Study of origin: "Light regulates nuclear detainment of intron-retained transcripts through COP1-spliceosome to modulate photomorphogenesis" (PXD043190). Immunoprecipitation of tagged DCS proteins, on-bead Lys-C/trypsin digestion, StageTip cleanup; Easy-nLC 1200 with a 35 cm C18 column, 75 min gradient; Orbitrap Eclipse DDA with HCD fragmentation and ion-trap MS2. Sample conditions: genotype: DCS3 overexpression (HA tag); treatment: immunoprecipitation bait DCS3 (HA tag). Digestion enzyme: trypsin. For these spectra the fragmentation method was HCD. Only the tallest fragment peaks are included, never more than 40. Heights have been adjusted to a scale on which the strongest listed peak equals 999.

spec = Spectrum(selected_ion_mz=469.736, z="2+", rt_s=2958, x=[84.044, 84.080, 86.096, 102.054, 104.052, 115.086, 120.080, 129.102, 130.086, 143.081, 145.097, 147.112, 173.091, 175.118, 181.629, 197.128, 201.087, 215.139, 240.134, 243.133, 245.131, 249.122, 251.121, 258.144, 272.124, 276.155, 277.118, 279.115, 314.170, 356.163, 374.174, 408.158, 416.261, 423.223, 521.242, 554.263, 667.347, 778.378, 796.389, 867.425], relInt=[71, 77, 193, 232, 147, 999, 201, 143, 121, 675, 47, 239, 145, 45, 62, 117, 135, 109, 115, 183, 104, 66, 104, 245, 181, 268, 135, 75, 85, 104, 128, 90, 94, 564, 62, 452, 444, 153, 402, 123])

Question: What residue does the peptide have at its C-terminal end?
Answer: It is lysine (K).

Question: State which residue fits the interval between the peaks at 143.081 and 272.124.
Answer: Here the gap is 129.043, a match for glutamate (E) with its residue mass of 129.043.

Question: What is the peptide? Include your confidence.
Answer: AAELMFEK
Confidence in the match: 99%

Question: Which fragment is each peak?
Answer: 84.044 = immonium E-H2O, 84.080 = immonium K-NH3, 86.096 = immonium L/I, 102.054 = immonium E, 104.052 = immonium M, 115.086 = a2, 120.080 = immonium F, 129.102 = y1-H2O, 130.086 = y1-NH3, 143.081 = b2, 147.112 = y1, 173.091 = int(AE-CO), 201.087 = int(AE), 215.139 = int(EL-CO), 243.133 = int(EL), 245.131 = int(LM), 249.122 = int(FE-CO), 251.121 = int(MF-CO), 258.144 = y2-H2O, 272.124 = b3, 276.155 = y2, 277.118 = int(FE), 279.115 = int(MF), 314.170 = int(AEL), 356.163 = int(ELM-H2O), 374.174 = int(ELM), 408.158 = int(MFE), 423.223 = y3, 521.242 = int(ELMF), 554.263 = y4, 667.347 = y5, 778.378 = y6-H2O, 796.389 = y6, 867.425 = y7

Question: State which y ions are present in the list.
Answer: y1, y2, y3, y4, y5, y6 and y7.

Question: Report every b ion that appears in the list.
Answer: b2 and b3.

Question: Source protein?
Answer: Actin-related protein 4 (ARP4, Q84M92), residues 143 to 150 (shared; other genes: 3).

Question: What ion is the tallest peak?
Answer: m/z: 115.086 | Ion: a2 | Description: the first 2 residues (AA), charge 1+, minus CO